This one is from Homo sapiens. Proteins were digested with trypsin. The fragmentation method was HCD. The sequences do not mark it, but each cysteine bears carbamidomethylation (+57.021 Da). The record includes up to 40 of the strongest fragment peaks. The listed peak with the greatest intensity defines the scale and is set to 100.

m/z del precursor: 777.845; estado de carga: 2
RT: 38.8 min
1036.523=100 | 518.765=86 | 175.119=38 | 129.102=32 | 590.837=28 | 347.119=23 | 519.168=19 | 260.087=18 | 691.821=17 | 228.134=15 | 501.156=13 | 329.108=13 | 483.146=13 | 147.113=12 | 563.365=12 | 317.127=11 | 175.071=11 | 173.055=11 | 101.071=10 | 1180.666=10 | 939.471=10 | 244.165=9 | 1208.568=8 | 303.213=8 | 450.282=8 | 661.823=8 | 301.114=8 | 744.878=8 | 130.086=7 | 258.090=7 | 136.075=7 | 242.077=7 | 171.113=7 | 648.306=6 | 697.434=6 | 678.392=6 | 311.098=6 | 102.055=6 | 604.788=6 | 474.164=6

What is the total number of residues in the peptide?
14 amino acid residues.

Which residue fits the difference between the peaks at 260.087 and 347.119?
The step is 87.032; serine (S) has residue mass 87.032 and matches it.

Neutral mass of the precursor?
M = (m/z − 1.00728) × 2 = 1553.675 Da.

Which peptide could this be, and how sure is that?
#1 GDSSGDPCTDLFKR (99%)

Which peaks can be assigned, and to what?
| m/z | ion |
|---|---|
| 175.12 | y1 |
| 303.21 | y2 |
| 450.28 | y3 |
| 563.37 | y4 |
| 678.39 | y5 |
| 939.47 | y7 |
| 1036.52 | y8 |
| 518.77 | y8++ |
| 1208.57 | y10 |
| 604.79 | y10++ |
| 648.31 | y11++ |
| 691.82 | y12++ |
| 173.06 | b2 |
| 260.09 | b3 |
| 347.12 | b4 |
| 519.17 | b6 |
| 242.08 | b3-H2O |
| 329.11 | b4-H2O |
| 501.16 | b6-H2O |
| 175.07 | int. SS |
| 258.09 | int. PC |
| 474.16 | int. DPCT |